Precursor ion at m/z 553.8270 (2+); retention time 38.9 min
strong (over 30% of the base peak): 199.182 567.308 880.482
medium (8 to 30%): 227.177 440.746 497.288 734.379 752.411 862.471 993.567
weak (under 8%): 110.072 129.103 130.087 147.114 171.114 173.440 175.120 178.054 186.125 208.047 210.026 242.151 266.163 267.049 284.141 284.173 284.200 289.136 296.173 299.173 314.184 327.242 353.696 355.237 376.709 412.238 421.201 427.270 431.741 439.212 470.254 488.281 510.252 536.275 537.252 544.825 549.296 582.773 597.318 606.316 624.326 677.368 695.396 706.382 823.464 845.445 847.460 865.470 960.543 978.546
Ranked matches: {"IIGAGKPWHK": "99%"}
Elemental formula: C53H83N15O11
Intensity explained: 76%
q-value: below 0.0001
From protein: Cysteine and glycine-rich protein 2 (CSRP2, Q16527)
Location: 132-141
Measured neutral mass: 1105.639 Da
Assigned peaks: 110.072 [imm H], 129.103 [y(1)-H2O], 130.087 [y(1)-NH3], 147.114 [y(1)], 171.114 [internal IG], 186.125 [internal GK], 199.182 [a(2)], 227.177 [b(2)], 242.151 [internal IGA], 266.163 [y(2)-H2O], 284.141 [internal PW], 284.173 [y(2)], 284.200 [b(3)], 299.173 [internal IGAG], 314.184 [internal GAGK], 327.242 [a(4)], 355.237 [b(4)], 412.238 [y(7)(2+)], 421.201 [internal PWH], 440.746 [y(8)(2+)], 470.254 [y(3)], 497.288 [y(9)(2+)], 544.825 [precursor-H2O(2+)], 549.296 [y(4)-H2O], 567.308 [y(4)], 695.396 [y(5)], 823.464 [y(7)], 880.482 [y(8)], 960.543 [b(9)], 993.567 [y(9)]

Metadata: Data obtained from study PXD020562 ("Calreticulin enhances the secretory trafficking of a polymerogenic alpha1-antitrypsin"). Source organism: Homo sapiens. Sample details: strain: Huh7.5; material: hepatoma cells; treatment: transfected with eYFP-ATZ; extract: GFP-Trap pull-down of eYFP-ATZ. The protease used was trypsin. The experiment used HCD for fragmentation.